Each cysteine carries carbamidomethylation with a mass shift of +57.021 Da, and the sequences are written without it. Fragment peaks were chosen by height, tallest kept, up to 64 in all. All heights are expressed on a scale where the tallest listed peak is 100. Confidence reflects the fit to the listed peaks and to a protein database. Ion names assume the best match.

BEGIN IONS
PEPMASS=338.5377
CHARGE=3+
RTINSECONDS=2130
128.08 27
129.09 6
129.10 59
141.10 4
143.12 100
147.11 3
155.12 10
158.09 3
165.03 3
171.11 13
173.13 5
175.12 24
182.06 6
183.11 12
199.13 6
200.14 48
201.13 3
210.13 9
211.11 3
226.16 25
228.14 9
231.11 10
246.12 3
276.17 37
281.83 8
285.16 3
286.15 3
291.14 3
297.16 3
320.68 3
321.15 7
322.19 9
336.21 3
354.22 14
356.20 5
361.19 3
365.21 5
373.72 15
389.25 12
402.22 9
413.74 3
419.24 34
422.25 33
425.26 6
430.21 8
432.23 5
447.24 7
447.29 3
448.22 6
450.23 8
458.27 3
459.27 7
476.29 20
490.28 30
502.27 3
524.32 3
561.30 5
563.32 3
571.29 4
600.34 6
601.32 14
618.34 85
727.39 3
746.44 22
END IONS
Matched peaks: 175.12 [y1], 322.19 [y2], 419.24 [y3], 210.13 [y3(2+)], 490.28 [y4], 618.34 [y5], 746.44 [y6], 373.72 [y6(2+)], 422.25 [y7(2+)], 281.83 [y7(3+)], 171.11 [b2], 524.32 [b5], 158.09 [y1-NH3], 402.22 [y3-NH3], 601.32 [y5-NH3], 365.21 [y6-NH3(2+)], 413.74 [y7-NH3(2+)], 143.12 [a2], 226.16 [int(PK)], 297.16 [int(QAP)], 354.22 [int(PKQ)], 425.26 [int(PKQA)]
Proposed sequence: GIPKQAPFR, probability 99%
Mods: none | Elemental formula: C47H76N14O11 | Protein's organism: Homo sapiens

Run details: The biological source of the sample is Homo sapiens. Enzyme used for proteolysis: trypsin. How were the ions fragmented? By HCD.